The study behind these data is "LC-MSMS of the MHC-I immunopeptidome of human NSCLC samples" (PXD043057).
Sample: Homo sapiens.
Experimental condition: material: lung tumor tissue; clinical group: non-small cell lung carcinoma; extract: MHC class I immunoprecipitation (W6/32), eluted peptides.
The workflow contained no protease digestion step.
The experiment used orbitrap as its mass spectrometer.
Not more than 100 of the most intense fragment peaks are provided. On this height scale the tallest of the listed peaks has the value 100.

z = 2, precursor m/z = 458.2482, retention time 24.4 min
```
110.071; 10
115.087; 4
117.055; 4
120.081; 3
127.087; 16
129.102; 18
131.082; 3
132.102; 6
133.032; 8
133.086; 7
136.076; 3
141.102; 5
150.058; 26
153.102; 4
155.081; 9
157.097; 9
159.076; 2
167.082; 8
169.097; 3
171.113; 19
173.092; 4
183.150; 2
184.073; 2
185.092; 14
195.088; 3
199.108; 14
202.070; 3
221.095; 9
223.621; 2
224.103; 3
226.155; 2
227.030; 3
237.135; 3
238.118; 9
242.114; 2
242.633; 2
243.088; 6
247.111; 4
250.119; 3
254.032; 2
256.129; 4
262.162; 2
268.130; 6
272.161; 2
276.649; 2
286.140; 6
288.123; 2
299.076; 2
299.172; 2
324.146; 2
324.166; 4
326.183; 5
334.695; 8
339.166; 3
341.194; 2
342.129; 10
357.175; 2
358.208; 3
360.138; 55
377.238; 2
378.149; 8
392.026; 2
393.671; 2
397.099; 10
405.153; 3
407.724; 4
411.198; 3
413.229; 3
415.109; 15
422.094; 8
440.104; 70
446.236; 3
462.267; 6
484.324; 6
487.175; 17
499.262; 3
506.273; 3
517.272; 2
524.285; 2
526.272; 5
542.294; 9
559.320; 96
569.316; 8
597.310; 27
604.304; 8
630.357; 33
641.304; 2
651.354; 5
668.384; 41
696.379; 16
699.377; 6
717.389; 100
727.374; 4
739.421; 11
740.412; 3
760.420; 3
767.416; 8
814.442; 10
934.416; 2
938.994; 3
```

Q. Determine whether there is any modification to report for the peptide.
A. No, there is none to report.

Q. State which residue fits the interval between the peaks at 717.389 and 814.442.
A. The two peaks differ by 97.053; this matches proline (P), residue mass 97.053.

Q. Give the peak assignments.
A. y1 = 132.102, a2 = 171.113, b2 = 199.108, PSA-18 internal = 238.118, PSA internal = 256.129, b3-18 = 268.130, b3 = 286.140, b4-18 = 339.166, PSR internal = 341.194, b4 = 357.175, y3-17 = 358.208, y8(2+) = 407.724, y4 = 462.267, y5-17 = 542.294, y5 = 559.320, y6 = 630.357, y7-18 = 699.377, y7 = 717.389, y8 = 814.442

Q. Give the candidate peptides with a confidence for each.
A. TPSAPSRSL
ID confidence: 0.99

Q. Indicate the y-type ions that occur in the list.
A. y1, y4, y5, y6, y7 and y8.

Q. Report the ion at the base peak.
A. At m/z 717.389: y7, corresponding to the last 7 residues (SAPSRSL), charge 1+.